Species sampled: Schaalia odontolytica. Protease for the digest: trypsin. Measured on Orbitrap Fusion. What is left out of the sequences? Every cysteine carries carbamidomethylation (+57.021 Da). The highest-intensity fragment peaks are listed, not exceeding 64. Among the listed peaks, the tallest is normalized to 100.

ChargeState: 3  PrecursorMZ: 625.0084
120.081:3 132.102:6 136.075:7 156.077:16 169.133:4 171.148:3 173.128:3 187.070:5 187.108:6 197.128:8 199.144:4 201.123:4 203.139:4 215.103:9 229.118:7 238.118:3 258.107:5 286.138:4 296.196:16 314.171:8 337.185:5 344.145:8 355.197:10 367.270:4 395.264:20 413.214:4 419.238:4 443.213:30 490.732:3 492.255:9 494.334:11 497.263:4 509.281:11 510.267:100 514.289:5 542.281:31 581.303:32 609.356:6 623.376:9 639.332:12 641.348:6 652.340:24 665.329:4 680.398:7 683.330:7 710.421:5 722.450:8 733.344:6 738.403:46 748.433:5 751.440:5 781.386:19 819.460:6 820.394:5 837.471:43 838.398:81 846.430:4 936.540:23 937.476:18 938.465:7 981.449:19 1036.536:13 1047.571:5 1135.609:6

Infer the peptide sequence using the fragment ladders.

Precursor (3+) at m/z 625.0084: neutral mass 1872.003 Da.

Start at 19.018 (water plus a proton) and follow the y series from the C-terminus:
y1 156.077: +137.059 = H
y ion 413.214: +257.137 = a mass that would fit E + K, or R + T
y ion 510.267: +97.053 = P
y ion 581.303: +71.036 = A
y ion 652.340: +71.037 = A
y ion 781.386: +129.046 = E
y ion 838.398: +57.012 = G
y ion 937.476: +99.078 = V
y ion 1036.536: +99.060 = V
y ion 1135.609: +99.073 = V
From the last y ion up to MH+: 737.40 = residues not identified by this step

From a start of one proton (1.007), the b ions read from the N-terminal end:
b2 215.103: +214.096 = a mass that would fit D + V
b3 314.171: +99.068 = V
b4 443.213: +129.042 = E
b5 542.281: +99.068 = V
b6 639.332: +97.051 = P
b7 738.403: +99.071 = V
b8 837.471: +99.068 = V
b9 936.540: +99.069 = V

Result: <gap 214.096>VEVPVVVVGEAAP<gap 257.137>H, incomplete where a mass is shown.

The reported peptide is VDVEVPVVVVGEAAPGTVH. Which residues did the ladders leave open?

- VD: calculated 214.095, observed 214.096
- GTV: calculated 257.138, observed 257.137
Whole peptide: calculated 1871.999 Da, measured 1872.003.

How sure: high
Ion assignments: y5 = 510.267; y9 = 838.398; b7 = 738.403; b8 = 837.471; y6 = 581.303; b5 = 542.281; b4 = 443.213; y7 = 652.340; b9 = 936.540; VPVV internal = 395.264; y8 = 781.386; y10 = 937.476; y1 = 156.077; VPV internal = 296.196; y11 = 1036.536; b6 = 639.332; PVVVV internal = 494.334; PGTV internal = 355.197; y5-H2O = 492.255; b2 = 215.103; DVE internal = 344.145; VP internal = 197.128; b3 = 314.171; VE internal = 229.118; y12 = 1135.609; a2 = 187.108; b8-H2O = 819.460; GEA internal = 258.107; y9-H2O = 820.394; a5 = 514.289; GE internal = 187.070; y4 = 413.214; VGE internal = 286.138; VV internal = 199.144; VP-CO internal = 169.133; TV internal = 201.123; VV-CO internal = 171.148; TV-CO internal = 173.128